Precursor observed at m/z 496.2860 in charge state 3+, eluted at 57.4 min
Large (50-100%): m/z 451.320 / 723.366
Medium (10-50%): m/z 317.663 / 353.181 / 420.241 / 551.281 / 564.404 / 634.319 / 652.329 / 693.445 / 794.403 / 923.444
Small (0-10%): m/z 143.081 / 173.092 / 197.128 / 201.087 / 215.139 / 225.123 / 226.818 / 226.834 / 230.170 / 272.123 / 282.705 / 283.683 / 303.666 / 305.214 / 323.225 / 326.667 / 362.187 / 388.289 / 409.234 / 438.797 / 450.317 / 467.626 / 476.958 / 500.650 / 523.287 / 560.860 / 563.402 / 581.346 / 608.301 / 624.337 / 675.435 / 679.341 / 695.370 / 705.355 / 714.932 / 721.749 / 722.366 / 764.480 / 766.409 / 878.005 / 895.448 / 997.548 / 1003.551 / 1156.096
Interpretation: [+304.2071]-DMTAAELK[+304.2071], probability 0.99
Modified residues: a TMTpro tag on the N-terminus and a TMTpro tag on K8
Chemical formula: C52[13C]14H113N11[15N]4O20S
Monoisotopic mass: 1485.8358 Da
Precursor error: +0.2 ppm
Share of listed intensity explained: 78%
Bonds covered: 7 of 7
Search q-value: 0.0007
Order not shown by the fragments: none
Peak annotations:
mz,ion
143.081,AA internal
173.092,TA internal
201.087,AE internal
272.123,AAE internal
282.705,y(2)++
305.214,intact tag
420.241,b(1)+
451.320,y(1)+
523.287,a(2)+
551.281,b(2)+
564.404,y(2)+
624.337,a(3)+
634.319,b(3)-H2O+
652.329,b(3)+
675.435,y(3)-H2O+
693.445,y(3)+
695.370,a(4)+
705.355,b(4)-H2O+
723.366,b(4)+
764.480,y(4)+
766.409,a(5)+
794.403,b(5)+
895.448,a(6)+
923.444,b(6)+

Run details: Proteins were proteolysed with trypsin. Data were collected on Orbitrap Fusion Lumos.